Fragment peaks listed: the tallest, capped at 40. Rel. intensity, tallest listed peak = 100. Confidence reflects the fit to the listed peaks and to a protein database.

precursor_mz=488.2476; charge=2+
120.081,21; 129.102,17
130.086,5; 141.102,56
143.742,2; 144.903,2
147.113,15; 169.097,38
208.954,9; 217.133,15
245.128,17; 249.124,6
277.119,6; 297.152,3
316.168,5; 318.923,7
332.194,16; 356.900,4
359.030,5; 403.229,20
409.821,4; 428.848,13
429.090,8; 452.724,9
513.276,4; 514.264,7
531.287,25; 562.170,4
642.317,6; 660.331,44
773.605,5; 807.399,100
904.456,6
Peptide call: APFEQAGQK [99%]
Modifications: none; Theoretical neutral mass: 974.4821 Da; Matched intensity: 86%; Backbone bonds with an ion: 7 of 8; Protein: Epidermal growth factor receptor kinase substrate 8-like protein 2 (EPS8L2, Q9H6S3); Observed mass: 974.481 Da
Interpreted peaks: {"y1 +K": 147.113, "y3 +GQ": 332.194, "y4 +A": 403.229, "y5 +Q": 531.287, "y6 +E": 660.331, "y7 +F": 807.399, "y8 +P": 904.456, "y8++": 452.724, "b2 +AP": 169.097, "b3 +F": 316.168, "y1-H2O": 129.102, "y1-NH3": 130.086, "y5-NH3": 514.264, "y6-H2O": 642.317, "a2": 141.102, "int. PF-CO": 217.133, "int. PF": 245.128, "int. FE-CO": 249.124, "int. FE": 277.119, "immonium F": 120.081}

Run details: The sample originates from Homo sapiens. Method used for fragmentation: HCD.